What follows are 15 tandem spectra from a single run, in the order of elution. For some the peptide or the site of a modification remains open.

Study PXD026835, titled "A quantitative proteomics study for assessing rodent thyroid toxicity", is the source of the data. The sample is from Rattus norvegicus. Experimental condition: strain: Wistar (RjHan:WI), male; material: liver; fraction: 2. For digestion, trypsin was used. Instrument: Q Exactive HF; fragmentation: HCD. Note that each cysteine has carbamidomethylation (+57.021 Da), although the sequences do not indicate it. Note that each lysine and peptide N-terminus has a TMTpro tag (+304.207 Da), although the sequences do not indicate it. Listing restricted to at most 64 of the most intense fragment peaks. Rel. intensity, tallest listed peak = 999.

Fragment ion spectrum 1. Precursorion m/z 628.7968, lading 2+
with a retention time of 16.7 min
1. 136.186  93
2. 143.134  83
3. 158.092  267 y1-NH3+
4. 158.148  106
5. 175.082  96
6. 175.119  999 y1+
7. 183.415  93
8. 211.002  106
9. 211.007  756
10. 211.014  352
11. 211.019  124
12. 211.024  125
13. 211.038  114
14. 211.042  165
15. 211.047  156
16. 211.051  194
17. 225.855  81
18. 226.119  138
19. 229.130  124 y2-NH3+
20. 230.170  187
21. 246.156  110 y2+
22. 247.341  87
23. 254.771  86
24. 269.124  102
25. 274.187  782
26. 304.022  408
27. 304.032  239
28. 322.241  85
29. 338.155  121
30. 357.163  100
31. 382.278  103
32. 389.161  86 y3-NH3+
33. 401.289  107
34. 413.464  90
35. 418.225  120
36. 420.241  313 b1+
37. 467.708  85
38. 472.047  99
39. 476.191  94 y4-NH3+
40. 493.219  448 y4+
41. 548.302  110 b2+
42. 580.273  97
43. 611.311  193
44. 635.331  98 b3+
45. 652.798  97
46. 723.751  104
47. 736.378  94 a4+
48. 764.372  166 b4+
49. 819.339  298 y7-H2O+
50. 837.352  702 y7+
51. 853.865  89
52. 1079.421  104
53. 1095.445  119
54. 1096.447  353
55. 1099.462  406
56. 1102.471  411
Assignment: DQSESCAR
Chance of being right: 0.85

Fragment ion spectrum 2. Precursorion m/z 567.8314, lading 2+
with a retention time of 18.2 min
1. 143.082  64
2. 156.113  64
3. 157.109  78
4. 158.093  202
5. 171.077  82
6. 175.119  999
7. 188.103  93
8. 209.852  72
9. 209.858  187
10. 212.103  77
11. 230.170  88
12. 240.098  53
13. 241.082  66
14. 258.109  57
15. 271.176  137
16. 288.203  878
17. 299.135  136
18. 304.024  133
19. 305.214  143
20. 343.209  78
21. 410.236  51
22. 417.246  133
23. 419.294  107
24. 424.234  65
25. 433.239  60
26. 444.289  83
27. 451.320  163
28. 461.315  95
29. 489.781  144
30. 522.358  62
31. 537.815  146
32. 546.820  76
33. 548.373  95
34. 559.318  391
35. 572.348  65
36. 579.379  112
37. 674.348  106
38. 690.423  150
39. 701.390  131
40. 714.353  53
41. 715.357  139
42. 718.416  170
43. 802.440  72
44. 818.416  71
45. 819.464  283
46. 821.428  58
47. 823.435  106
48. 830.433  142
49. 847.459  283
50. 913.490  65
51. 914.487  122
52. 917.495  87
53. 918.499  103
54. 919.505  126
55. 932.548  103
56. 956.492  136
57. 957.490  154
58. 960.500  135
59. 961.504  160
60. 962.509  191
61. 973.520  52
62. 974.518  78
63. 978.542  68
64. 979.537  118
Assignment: none found

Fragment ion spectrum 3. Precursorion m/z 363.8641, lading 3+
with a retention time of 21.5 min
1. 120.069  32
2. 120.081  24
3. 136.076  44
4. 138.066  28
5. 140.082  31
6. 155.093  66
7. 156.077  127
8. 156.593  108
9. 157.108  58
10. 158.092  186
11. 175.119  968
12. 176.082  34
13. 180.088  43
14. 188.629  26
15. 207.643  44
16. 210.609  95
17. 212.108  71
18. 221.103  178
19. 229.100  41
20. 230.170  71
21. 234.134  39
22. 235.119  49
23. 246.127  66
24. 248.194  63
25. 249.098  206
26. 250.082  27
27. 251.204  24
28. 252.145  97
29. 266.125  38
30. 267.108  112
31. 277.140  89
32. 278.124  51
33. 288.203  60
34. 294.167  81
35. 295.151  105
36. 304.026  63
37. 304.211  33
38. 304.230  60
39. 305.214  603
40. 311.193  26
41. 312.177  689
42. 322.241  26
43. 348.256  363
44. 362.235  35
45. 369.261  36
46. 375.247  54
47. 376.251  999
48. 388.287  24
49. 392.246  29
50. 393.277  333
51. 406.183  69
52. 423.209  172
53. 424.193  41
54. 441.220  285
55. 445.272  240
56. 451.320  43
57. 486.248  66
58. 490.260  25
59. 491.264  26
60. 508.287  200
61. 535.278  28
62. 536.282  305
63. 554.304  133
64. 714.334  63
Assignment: unknown

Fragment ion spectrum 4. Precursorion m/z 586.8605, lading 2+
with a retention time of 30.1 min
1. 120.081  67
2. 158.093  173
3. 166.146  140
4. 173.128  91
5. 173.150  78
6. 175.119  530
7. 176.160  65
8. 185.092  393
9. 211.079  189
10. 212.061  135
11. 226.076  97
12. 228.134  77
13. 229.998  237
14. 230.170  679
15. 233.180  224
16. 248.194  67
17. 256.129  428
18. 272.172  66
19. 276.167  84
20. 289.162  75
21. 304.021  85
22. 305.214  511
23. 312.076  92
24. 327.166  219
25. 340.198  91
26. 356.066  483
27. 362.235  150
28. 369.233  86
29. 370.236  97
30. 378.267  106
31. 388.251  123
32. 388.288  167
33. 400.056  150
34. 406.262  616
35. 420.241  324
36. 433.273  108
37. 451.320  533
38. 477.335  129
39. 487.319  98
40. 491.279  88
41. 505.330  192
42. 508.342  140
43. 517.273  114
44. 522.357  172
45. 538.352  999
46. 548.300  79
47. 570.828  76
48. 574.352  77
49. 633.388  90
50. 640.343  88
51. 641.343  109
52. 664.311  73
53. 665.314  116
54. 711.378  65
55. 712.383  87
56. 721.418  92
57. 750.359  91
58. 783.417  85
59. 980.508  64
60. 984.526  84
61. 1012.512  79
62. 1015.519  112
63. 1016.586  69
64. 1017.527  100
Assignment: unassigned

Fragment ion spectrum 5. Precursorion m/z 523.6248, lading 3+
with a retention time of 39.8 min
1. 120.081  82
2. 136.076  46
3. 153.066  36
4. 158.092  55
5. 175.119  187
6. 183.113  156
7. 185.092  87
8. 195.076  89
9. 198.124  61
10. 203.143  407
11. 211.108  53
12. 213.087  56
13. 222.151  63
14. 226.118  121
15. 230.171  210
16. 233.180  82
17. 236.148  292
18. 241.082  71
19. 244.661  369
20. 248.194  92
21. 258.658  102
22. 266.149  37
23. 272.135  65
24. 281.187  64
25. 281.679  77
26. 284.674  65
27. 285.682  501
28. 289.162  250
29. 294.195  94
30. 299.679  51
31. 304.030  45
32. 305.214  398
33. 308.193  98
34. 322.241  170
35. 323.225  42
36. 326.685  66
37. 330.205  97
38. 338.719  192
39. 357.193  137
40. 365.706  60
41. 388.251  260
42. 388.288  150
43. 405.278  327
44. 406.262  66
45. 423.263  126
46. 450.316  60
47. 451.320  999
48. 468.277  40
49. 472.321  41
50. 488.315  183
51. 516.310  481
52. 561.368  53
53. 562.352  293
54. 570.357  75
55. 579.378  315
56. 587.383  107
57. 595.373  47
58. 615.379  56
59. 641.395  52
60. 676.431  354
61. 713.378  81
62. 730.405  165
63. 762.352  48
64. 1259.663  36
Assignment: no confident match

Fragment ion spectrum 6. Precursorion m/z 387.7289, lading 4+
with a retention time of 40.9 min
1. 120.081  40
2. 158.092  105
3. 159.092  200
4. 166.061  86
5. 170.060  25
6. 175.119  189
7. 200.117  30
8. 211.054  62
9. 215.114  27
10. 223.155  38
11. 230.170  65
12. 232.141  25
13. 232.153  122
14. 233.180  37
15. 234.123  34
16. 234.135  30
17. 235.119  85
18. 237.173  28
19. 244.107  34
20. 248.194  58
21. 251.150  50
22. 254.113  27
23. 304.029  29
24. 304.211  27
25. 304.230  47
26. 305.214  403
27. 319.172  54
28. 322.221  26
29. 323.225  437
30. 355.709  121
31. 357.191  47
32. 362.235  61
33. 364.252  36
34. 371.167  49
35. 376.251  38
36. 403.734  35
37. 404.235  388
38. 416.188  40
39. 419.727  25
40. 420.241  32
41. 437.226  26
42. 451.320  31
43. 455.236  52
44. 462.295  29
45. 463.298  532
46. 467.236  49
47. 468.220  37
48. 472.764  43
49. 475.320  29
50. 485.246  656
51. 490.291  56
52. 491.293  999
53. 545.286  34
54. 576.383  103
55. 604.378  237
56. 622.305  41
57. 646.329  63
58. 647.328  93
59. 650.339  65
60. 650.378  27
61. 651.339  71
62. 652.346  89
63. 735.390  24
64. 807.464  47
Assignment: no peptide assigned

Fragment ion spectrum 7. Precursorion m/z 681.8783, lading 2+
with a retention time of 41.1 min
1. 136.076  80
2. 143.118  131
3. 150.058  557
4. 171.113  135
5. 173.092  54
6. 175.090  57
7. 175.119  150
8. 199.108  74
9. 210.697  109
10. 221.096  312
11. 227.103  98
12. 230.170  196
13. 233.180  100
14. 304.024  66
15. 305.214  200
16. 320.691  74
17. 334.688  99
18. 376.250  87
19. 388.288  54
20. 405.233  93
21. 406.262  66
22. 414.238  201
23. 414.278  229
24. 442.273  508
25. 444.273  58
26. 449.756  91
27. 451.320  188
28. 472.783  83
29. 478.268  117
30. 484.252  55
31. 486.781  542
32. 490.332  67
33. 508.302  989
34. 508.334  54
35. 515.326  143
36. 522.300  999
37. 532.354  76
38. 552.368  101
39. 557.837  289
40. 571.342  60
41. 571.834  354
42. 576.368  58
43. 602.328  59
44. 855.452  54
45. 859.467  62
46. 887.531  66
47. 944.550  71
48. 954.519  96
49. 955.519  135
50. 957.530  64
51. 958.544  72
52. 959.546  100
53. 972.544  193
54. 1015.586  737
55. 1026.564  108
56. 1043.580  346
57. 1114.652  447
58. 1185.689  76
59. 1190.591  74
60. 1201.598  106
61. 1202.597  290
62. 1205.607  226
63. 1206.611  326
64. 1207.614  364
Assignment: unidentified

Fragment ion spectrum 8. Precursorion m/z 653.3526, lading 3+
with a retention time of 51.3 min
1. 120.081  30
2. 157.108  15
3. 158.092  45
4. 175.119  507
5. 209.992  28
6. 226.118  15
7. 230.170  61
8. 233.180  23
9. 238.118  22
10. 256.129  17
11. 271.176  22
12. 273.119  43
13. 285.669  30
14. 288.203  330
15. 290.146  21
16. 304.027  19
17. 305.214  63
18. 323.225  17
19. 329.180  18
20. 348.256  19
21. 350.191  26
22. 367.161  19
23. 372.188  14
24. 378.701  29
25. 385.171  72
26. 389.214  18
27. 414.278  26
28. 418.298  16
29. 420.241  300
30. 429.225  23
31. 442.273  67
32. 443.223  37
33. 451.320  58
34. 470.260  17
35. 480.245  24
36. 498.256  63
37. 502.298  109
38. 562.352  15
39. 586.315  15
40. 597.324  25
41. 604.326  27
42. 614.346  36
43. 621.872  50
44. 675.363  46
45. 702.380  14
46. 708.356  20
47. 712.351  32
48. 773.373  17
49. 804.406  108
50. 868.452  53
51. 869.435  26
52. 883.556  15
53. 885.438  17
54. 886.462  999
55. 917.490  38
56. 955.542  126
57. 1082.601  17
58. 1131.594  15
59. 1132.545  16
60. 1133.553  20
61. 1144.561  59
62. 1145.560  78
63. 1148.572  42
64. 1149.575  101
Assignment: none found

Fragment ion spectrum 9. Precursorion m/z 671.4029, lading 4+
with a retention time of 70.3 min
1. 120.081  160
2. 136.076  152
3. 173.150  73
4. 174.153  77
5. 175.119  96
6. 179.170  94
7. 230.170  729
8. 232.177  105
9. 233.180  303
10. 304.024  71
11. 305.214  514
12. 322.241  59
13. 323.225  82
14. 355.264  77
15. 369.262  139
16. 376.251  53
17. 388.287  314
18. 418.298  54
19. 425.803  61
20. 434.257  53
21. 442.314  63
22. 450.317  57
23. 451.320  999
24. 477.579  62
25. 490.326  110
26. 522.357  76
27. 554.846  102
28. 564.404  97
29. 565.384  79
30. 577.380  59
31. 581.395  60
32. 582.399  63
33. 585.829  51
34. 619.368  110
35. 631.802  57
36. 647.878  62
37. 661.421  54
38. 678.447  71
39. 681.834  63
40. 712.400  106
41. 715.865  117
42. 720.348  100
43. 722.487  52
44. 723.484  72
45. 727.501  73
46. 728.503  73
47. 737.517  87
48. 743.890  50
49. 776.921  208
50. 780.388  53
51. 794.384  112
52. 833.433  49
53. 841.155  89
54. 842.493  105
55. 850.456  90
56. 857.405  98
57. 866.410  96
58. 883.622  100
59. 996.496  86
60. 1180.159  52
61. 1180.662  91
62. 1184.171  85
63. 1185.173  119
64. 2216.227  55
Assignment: not identified

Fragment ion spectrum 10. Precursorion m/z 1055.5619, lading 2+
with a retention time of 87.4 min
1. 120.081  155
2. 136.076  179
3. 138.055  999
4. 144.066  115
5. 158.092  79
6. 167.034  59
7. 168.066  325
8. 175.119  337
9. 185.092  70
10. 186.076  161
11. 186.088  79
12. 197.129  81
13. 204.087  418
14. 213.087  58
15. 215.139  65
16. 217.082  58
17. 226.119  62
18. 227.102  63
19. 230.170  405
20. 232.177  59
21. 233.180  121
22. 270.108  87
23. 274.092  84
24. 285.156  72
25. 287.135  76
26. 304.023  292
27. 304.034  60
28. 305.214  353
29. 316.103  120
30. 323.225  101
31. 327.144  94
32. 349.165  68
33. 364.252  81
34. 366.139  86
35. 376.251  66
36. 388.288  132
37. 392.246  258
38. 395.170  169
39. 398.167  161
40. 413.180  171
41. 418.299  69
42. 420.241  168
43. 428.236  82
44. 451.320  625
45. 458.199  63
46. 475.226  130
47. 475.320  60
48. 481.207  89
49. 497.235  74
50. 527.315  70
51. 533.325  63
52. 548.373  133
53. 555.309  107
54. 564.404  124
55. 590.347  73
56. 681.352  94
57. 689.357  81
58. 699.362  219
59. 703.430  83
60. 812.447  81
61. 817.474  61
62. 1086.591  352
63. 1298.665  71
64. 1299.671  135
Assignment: unidentified

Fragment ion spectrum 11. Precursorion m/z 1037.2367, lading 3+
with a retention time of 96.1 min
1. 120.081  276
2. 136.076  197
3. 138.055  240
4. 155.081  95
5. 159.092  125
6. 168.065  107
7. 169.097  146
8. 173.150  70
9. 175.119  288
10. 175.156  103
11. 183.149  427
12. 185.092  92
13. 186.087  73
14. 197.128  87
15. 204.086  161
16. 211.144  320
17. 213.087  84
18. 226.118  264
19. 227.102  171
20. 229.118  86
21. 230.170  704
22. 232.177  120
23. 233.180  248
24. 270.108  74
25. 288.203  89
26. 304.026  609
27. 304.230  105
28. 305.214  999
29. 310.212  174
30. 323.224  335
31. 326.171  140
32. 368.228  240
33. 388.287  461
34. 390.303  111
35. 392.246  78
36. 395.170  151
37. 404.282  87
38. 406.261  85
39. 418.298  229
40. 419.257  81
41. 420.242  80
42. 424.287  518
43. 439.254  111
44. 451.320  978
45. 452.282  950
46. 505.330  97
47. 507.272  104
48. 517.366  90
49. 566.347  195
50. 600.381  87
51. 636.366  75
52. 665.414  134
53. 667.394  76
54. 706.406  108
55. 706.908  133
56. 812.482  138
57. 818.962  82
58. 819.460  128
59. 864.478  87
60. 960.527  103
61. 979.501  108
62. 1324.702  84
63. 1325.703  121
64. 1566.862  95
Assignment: no confident match

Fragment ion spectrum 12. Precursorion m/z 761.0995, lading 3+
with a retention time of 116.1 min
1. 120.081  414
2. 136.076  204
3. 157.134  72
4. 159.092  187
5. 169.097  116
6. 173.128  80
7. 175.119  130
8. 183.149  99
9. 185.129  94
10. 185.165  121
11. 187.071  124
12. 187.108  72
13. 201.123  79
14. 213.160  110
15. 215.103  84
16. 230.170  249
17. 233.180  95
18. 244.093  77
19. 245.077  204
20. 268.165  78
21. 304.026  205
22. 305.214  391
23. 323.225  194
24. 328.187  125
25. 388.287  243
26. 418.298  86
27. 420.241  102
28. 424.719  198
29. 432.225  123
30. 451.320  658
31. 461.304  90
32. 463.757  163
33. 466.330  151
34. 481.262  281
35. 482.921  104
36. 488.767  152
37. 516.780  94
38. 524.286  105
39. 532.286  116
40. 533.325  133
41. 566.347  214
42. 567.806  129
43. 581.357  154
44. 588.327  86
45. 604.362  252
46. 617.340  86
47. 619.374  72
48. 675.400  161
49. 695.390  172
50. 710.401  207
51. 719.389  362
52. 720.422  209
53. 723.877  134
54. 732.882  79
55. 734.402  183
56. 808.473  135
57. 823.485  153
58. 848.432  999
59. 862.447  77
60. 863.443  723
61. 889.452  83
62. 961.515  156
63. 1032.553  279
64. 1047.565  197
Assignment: unidentified

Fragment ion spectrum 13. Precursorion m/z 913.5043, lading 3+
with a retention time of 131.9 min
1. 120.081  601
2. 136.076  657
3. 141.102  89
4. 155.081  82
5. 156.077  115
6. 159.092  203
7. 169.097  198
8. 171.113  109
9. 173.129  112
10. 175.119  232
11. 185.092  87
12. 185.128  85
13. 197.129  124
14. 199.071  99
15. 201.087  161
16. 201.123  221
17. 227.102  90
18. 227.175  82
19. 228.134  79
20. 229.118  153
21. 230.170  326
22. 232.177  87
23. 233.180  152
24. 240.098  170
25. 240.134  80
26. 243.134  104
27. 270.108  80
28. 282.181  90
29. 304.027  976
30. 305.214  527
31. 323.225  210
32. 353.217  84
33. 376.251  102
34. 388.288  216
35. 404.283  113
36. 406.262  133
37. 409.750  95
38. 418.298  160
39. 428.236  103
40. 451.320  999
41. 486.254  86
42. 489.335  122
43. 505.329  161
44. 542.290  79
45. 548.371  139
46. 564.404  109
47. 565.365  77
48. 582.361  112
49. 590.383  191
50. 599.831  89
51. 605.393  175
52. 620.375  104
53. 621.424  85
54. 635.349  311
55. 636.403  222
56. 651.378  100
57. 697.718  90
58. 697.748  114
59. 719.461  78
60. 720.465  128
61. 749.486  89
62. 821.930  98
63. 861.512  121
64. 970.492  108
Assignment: unassigned

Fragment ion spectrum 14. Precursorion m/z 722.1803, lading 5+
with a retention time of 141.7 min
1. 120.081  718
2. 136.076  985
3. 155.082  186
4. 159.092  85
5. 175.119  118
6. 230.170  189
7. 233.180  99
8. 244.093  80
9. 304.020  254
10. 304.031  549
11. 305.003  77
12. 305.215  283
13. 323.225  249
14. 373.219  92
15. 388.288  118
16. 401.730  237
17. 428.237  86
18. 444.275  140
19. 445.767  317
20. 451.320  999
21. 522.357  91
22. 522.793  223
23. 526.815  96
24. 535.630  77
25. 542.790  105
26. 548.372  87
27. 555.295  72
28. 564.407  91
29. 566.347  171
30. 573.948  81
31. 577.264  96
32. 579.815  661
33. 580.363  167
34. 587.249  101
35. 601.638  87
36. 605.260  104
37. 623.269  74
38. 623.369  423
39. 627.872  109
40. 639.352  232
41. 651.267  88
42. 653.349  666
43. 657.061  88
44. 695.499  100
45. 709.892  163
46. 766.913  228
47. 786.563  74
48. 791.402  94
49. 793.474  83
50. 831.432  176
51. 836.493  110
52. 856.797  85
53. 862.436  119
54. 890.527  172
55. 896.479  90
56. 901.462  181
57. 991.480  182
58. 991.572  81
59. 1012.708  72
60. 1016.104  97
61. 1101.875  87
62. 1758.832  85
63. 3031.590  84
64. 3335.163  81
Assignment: unidentified

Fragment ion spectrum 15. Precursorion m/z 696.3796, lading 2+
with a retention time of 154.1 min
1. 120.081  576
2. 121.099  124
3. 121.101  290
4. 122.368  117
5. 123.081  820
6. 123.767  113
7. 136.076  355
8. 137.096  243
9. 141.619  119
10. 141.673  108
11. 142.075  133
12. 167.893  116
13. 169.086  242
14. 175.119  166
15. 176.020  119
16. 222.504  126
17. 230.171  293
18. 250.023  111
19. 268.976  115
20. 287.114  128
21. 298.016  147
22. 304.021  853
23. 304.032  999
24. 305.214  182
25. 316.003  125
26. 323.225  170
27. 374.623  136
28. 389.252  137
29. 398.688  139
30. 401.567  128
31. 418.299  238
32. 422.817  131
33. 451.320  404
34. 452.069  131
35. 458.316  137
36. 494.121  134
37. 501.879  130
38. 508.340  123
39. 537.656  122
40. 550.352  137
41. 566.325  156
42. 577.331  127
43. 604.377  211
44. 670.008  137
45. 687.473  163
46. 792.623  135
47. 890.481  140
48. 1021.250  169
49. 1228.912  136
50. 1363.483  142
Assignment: no reliable match